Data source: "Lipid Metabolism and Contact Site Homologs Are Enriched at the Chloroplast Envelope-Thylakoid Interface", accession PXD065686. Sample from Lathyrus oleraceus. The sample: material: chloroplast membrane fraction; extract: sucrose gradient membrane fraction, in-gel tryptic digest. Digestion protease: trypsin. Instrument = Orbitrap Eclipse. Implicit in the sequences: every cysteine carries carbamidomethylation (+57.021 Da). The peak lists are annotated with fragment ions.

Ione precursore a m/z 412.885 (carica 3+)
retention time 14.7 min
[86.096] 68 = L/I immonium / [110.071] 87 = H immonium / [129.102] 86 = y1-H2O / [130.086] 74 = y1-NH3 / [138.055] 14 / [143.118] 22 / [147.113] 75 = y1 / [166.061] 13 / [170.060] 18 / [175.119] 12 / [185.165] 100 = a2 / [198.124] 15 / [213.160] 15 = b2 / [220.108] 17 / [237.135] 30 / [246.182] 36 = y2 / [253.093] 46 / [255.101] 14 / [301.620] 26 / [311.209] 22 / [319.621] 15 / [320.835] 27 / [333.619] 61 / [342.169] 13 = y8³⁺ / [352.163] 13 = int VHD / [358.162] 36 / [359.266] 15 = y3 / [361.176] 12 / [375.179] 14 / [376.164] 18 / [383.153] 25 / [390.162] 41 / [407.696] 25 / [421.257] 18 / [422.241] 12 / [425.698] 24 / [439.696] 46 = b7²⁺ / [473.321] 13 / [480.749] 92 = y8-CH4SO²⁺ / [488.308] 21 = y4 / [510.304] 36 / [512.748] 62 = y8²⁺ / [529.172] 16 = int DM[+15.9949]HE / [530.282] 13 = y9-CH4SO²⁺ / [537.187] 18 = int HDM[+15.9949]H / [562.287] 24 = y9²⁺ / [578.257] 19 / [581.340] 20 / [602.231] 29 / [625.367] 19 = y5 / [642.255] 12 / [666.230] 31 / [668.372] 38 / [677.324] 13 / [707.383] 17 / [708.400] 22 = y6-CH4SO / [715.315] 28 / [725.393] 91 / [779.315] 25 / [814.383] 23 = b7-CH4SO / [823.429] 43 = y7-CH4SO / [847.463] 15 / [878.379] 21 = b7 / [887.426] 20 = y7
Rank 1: IVHDM[+15.9949]HELVK
Match confidence: very high
Mods: oxidation on M5
Formula: C54H89N15O16S
Theoretical neutral mass: 1235.6332 Da
Cleavages seen: 8 of 9
From protein: monogalactosyldiacylglycerol synthase (KIW84_060695, A0A9D4W2X5)
Taxon: Pisum sativum
Precursor neutral mass: 1235.633 Da
Order not fixed by the main ion series: D4-M5